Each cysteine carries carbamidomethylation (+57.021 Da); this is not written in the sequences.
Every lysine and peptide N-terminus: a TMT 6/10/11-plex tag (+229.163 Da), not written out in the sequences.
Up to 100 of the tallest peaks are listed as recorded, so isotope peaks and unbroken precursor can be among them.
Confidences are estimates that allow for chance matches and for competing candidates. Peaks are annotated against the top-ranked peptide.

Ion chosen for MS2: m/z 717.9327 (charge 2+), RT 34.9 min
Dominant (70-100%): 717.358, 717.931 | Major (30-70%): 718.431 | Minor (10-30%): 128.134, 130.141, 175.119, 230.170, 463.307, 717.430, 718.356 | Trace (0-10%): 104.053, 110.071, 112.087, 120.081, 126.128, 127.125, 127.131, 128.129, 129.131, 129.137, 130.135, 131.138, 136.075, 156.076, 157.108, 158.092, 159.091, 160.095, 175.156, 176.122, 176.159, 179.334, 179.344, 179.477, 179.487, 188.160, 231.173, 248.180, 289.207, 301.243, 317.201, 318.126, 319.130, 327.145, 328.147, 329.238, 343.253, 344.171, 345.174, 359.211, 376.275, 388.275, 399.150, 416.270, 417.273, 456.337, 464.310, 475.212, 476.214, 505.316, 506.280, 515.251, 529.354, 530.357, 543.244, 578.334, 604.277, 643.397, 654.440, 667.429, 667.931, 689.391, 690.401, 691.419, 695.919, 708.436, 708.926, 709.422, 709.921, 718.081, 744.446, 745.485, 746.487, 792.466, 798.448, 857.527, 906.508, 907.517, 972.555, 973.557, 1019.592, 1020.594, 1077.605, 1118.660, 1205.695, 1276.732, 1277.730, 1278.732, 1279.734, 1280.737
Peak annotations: 717.931 = p++, 718.431 = p++ isotope, 130.141 = reporter ion, 128.134 = reporter ion, 463.307 = y2+, 230.170 = tag ion, 130.135 = reporter ion, 129.131 = reporter ion, 131.138 = reporter ion, 126.128 = reporter ion, 127.125 = reporter ion, 972.555 = b7+, 416.270 = b2+, 709.422 = p-NH3++, 376.275 = y1+, 317.201 = b1+, 529.354 = b3+, 708.926 = p-H2O++, 906.508 = y6+, 1019.592 = y7+, 578.334 = y3+, 643.397 = b4+, 973.557 = b7+ isotope, 691.419 = y4+, 464.310 = y2+ isotope, 388.275 = a2+, 792.466 = y5+, 709.921 = p-NH3++ isotope, 129.137 = reporter ion, 1118.660 = y8+, 231.173 = tag ion isotope, 744.446 = b5+, 857.527 = b6+, 127.131 = reporter ion, 1020.594 = y7+ isotope, 289.207 = a1+, 907.517 = y6+ isotope, 128.129 = reporter ion, 417.273 = b2+ isotope, 530.357 = b3+ isotope
Likeliest peptide: SVLNTLDSK
Conf.: 99%
Runners-up: none in contention
Modified residues: only the fixed ones | Precursor error: +0.9 ppm | Intensity explained: 60% | Bond coverage: 8 of 8 | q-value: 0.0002 | Precursor neutral mass: 1433.851 Da

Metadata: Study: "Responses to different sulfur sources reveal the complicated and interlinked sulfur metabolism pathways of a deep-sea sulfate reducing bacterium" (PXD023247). In terms of species, the sample is from Oceanidesulfovibrio marinus. Sample conditions: run type: fraction series; strain: CS1; material: cells. Peptides were produced with trypsin as the protease. The spectra come from Q Exactive Plus, and fragmentation was by HCD.